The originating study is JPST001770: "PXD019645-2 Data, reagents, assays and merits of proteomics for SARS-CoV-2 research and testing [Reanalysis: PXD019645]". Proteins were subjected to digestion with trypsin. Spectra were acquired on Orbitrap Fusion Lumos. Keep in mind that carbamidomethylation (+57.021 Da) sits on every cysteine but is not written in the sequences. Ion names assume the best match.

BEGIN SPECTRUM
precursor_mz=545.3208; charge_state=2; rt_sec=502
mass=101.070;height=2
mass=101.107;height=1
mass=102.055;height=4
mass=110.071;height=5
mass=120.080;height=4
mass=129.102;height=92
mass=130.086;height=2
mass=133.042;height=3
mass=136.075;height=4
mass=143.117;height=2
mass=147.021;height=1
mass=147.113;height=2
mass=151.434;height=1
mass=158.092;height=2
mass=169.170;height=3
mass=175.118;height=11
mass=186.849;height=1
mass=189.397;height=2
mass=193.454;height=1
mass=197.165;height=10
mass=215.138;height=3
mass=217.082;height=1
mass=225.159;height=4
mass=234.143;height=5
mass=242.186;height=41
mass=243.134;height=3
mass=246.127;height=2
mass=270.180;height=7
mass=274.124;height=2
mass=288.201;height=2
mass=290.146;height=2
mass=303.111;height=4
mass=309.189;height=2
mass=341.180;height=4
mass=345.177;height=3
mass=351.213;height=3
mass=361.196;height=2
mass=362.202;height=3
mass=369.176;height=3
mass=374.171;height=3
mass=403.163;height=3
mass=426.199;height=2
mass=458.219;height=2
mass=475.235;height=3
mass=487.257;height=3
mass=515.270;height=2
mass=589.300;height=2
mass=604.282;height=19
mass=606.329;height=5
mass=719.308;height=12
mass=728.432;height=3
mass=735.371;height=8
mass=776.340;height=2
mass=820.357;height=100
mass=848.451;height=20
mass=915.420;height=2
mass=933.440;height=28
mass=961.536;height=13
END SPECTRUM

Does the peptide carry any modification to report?
No, none.

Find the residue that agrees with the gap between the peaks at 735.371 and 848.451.
Gap 113.080: leucine or isoleucine (L/I), residue mass 113.084.

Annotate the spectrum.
{"101.070": "imm(Q)", "101.107": "a1", "102.055": "imm(E)", "129.102": "y1-H2O", "130.086": "y1-NH3", "147.113": "y1", "225.159": "b2-NH3", "234.143": "y2", "242.186": "b2", "345.177": "y3-NH3", "362.202": "y3", "374.171": "int. LEM", "487.257": "int. LLEM", "589.300": "y5-NH3", "606.329": "y5", "728.432": "b6", "735.371": "y6", "848.451": "y7", "961.536": "y8"}

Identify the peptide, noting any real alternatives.
KLLEMLQSK (almost certain, 99%)

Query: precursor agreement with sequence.
Computed m/z 545.3205, giving +0.6 ppm error.